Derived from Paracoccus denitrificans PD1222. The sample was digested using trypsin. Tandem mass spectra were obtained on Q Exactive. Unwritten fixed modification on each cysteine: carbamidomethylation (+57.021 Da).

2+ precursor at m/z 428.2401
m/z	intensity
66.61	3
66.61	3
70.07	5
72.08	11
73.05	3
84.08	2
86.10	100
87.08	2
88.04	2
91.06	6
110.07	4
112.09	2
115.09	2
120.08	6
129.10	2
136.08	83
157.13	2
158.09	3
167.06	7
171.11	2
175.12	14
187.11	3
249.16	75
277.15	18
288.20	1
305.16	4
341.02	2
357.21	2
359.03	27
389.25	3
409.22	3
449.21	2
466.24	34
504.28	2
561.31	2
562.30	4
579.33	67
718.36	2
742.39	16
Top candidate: LYLGSFR (99%)
Elemental formula: C41H62N10O10
Monoisotopic mass: 854.4650 Da
Error: +0.7 ppm
Matched intensity: 82%
Bonds covered: 5 of 6
Protein: NADPH-dependent 7-cyano-7-deazaguanine reductase (queF, A1B9Q2)
Organism: Paracoccus denitrificans
Stretches of unproven order: S5-F6
Interpreted peaks: imm L/I = 86.10 | imm R-NH3 = 112.09 | imm F = 120.08 | imm Y = 136.08 | y1-NH3 = 158.09 | internal-LG = 171.11 | y1 = 175.12 | a2 = 249.16 | b2 = 277.15 | y2-NH3 = 305.16 | y3 = 409.22 | y4-NH3 = 449.21 | y4 = 466.24 | y5-H2O = 561.31 | y5-NH3 = 562.30 | y5 = 579.33 | y6 = 742.39